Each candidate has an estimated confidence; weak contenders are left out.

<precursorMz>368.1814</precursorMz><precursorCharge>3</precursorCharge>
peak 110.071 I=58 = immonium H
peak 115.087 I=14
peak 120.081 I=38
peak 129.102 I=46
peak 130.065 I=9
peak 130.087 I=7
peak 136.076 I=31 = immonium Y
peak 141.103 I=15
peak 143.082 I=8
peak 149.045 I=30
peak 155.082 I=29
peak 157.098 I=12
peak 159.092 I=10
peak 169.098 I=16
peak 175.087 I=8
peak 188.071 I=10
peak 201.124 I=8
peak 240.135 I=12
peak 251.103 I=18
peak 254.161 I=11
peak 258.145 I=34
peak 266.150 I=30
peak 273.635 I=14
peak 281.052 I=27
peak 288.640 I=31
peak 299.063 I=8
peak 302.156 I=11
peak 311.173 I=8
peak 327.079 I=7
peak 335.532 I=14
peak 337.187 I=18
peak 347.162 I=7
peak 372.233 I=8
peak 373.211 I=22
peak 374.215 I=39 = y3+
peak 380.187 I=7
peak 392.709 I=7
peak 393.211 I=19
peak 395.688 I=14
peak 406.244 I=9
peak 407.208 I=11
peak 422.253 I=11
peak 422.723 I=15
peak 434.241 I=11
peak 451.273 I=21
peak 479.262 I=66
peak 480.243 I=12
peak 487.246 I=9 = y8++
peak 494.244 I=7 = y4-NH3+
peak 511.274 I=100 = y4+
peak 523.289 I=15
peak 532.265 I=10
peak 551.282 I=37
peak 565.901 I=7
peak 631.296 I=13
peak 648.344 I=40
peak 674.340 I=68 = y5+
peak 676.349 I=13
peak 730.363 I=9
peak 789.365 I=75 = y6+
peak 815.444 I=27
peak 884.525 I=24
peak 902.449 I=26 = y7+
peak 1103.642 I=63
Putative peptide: EALDYHRQA
ID confidence: near certain
Other possibilities: none
Modified residues: none
Theoretical neutral mass: 1101.5203 Da
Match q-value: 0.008
Protein: Cell division cycle protein 16 homolog (CDC16, Q13042)
Residues: 463-471
Protein's organism: Homo sapiens
Precursor neutral mass: 1101.522 Da

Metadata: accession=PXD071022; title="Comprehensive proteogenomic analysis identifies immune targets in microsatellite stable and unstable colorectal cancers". Organism(s): Homo sapiens. Experimental condition: material: primary tumor tissue (colon); clinical group: colorectal adenocarcinoma; extract: HLA class I peptides (W6/32 immunoprecipitation). No protease was used to prepare these peptides. MS used: Orbitrap Ascend.